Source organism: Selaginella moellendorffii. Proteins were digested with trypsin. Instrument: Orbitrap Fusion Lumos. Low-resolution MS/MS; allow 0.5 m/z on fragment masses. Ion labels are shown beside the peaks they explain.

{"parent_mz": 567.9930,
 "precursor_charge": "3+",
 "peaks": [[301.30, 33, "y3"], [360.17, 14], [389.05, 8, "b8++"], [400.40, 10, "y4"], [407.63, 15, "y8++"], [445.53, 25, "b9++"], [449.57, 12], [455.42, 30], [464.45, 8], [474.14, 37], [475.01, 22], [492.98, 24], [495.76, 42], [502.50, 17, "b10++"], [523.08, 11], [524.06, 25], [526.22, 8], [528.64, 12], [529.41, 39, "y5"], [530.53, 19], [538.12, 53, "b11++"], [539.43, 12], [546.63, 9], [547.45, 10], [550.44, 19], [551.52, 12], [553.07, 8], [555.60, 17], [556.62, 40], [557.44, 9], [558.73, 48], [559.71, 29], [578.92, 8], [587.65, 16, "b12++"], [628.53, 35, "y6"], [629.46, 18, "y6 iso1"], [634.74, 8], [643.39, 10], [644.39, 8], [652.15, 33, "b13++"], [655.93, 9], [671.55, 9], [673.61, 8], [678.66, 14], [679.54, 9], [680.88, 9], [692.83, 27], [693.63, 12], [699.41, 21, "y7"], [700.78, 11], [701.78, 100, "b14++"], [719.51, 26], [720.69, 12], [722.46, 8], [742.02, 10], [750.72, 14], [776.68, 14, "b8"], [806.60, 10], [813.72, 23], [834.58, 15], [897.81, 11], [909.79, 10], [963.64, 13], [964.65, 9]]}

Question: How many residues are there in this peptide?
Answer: Peptide length = 17 residues.

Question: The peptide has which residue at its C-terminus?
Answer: Lysine, K.

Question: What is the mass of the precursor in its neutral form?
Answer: From (m/z − 1.00728) × 3 we get 1700.957 Da.

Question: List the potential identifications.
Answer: QAHVGVALLNAVEVPGK
How sure: 99%

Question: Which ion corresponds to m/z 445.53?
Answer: The ion observed at m/z 445.53 is b9++. It represents the first 9 residues (QAHVGVALL), charge 2+.